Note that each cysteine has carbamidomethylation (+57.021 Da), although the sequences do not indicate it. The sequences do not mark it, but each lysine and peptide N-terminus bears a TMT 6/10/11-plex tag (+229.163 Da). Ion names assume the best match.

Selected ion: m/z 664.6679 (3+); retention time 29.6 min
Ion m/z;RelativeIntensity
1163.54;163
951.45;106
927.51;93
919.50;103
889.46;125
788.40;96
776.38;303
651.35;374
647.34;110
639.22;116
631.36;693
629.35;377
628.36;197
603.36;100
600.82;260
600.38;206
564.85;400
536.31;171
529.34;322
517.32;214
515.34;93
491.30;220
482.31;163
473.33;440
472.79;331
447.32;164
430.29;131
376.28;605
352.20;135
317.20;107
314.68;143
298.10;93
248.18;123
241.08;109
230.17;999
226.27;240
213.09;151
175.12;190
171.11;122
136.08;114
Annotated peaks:
| m/z | ion |
|---|---|
| 376.28 | y1 +K |
| 491.30 | y2 +D |
| 628.36 | y3 +H |
| 314.68 | y3 2+ |
| 788.40 | y4 +C |
| 951.45 | y5 +Y |
| 1163.54 | y7 +PD |
| 317.20 | b1 +S |
| 430.29 | b2 +L |
| 517.32 | b3 +S |
| 631.36 | b4 +N |
| 136.08 | imm. Y |
| 230.17 | cleaved tag |
Proposed peptide: SLSNPTPDYCHDK (0.99)
Mods: only the fixed ones | Mass error: -0.3 ppm | Bonds covered: 10 of 12 | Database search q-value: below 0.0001 | Source protein: Outer kinetochore KNL1 complex subunit KNL1 (KNL1, Q8NG31) | Protein positions: 765-777 | Species: Homo sapiens | Neutral mass: 1990.982 Da | Residues the ladder does not order: P5-T6, P7-D8

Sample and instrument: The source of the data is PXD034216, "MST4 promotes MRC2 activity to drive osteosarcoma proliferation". Sample organism: Homo sapiens. Conditions of this sample: strain: SaOS-2; material: osteosarcoma cells; tmt mix: MST4 overexpression and empty vector control, three replicates each. Enzyme used for proteolysis: trypsin. Acquisition details: instrument Orbitrap Fusion, fragmentation HCD.